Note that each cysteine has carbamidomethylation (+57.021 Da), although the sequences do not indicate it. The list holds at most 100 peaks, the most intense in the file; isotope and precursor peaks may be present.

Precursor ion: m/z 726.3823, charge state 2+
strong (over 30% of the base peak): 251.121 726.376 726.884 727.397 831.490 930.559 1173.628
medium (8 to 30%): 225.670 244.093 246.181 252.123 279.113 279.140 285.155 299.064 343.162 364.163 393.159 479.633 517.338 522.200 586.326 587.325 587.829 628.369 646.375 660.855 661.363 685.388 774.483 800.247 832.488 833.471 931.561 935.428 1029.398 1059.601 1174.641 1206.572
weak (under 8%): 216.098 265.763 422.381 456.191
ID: MFNEVGKETGLVK [high, 99%]
Chemical formula: C64H106N16O20S
Error: +0.7 ppm
Matched intensity: 75%
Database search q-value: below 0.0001
Protein match: Succinyl-CoA ligase alpha subunit (sucD1, O67729)
Position in protein: 308-320
Organism: Aquifex aeolicus
Stretches of unproven order: G6-K7, T9-L11, V12-K13
Ions assigned:
  216.098 int. NE-CO
  244.093 int. NE
  246.181 y2
  251.121 a2
  252.123 a2 M+1
  279.113 b2
  343.162 int. NEV
  393.159 b3
  517.338 y5
  522.200 b4
  587.325 y11²⁺
  587.829 y11²⁺ M+1
  628.369 y6-H2O
  646.375 y6
  660.855 y12²⁺
  661.363 y12²⁺ M+1
  726.376 precursor²⁺
  726.884 precursor²⁺ M+1
  831.490 y8
  832.488 y8 M+1
  930.559 y9
  931.561 y9 M+1
  935.428 b8
  1059.601 y10
  1206.572 b11

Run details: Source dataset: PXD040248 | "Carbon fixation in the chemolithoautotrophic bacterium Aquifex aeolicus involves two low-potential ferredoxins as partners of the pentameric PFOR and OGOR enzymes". The sample was prepared from Aquifex aeolicus. Proteolytic enzyme: trypsin. Setup: Q Exactive, HCD.